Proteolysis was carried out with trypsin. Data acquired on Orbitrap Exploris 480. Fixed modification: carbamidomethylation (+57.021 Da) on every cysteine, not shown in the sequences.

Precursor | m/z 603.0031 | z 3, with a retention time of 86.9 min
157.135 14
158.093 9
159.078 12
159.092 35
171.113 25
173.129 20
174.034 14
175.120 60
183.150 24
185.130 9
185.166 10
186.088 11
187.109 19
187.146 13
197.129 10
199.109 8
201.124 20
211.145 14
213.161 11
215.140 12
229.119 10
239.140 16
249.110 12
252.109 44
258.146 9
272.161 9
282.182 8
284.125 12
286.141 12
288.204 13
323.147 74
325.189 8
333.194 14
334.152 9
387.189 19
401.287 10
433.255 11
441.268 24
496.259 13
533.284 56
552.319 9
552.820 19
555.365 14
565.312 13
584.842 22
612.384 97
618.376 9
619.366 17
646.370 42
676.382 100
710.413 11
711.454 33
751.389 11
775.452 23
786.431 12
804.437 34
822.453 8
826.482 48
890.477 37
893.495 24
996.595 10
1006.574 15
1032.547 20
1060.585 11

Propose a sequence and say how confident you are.
NHAPIITGLDVGAM[Oxidation]LIR 99%

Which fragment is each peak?
175.120 [y1]; 288.204 [y2]; 401.287 [y3]; 619.366 [y5]; 676.382 [y6]; 775.452 [y7]; 890.477 [y8]; 1060.585 [y10]; 252.109 [b2]; 323.147 [b3]; 533.284 [b5]; 646.370 [b6]; 804.437 [b8]; 1032.547 [b10]; 158.093 [y1-NH3]; 555.365 [y5-CH4SO]; 612.384 [y6-CH4SO]; 711.454 [y7-CH4SO]; 826.482 [y8-CH4SO]; 786.431 [b8-H2O]; 618.376 [a6]; 159.078 [TG internal]; 171.113 [GL internal]; 183.150 [PI-CO internal]; 187.146 [IT-CO internal]; 197.129 [IT-H2O internal]; 201.124 [LD-CO internal]; 211.145 [PI internal]; 215.140 [IT internal]; 229.119 [LD internal]; 272.161 [ITG internal]; 282.182 [API internal]; 286.141 [GLD internal]; 387.189 [TGLD internal]

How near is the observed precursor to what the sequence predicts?
With a calculated m/z of 603.0013, the error comes to +2.9 ppm.